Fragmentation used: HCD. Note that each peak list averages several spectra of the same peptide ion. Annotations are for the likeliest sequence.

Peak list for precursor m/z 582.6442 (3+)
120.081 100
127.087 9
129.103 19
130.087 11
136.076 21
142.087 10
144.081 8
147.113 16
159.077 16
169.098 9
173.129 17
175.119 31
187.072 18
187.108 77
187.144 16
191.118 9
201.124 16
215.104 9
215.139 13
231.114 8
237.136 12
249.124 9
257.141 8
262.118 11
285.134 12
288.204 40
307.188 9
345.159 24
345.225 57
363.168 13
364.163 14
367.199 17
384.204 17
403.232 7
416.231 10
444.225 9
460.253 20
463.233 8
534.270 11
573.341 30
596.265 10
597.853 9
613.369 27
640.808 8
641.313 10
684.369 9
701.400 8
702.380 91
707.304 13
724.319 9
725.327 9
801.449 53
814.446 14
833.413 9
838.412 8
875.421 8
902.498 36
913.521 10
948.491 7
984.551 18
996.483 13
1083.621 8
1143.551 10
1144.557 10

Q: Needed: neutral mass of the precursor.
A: 1744.911 Da, i.e. (m/z − 1.00728) × 3.

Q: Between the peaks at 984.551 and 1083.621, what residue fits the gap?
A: Gap: 99.070 | Match: valine (V) | Residue mass: 99.068

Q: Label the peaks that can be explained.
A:
- 175.119: y1
- 288.204: y2
- 403.232: y3
- 613.369: y5
- 307.188: y5^2+
- 814.446: y7
- 913.521: y8
- 984.551: y9
- 1083.621: y10
- 187.072: b2
- 833.413: b8
- 159.077: a2

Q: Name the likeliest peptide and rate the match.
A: DALPEHVAVSNPLDLR (0.99)

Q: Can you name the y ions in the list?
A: y1, y2, y3, y5, y7, y8, y9 and y10.

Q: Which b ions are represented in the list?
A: b2 and b8.

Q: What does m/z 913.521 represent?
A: Peak m/z 913.521 -> y8: the last 8 residues (VSNPLDLR), charge 1+.